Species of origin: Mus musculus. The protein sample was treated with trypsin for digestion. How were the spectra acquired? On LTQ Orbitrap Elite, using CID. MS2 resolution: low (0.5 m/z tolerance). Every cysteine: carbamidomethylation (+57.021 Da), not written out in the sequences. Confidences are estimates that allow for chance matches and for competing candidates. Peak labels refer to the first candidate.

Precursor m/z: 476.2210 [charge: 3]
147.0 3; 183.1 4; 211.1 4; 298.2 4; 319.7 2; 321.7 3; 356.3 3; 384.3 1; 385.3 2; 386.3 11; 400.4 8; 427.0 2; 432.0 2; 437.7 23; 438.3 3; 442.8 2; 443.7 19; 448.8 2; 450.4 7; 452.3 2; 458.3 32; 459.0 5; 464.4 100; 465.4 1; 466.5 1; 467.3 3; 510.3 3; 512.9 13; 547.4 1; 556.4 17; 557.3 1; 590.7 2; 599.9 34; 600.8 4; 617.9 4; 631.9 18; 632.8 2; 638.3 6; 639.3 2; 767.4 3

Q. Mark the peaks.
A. 147.0 -> y1, 211.1 -> b2-H2O, 298.2 -> b3-H2O, 385.3 -> b4-H2O, 386.3 -> b7-H2O++, 443.7 -> precursor-H3PO4+++, 448.8 -> y7++, 450.4 -> b8-H2O++, 510.3 -> y4, 512.9 -> y8++, 556.4 -> y9++, 599.9 -> y10++, 631.9 -> b11-H2O++, 638.3 -> y5, 639.3 -> y5 M+1, 767.4 -> y6

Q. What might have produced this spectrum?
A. EVSSKEEQS[+79.9663]PVK [0.99]

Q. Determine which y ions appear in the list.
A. y1, y4, y5, y6, y7, y8, y9 and y10.

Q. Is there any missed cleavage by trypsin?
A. The sequence shows 1: after K5.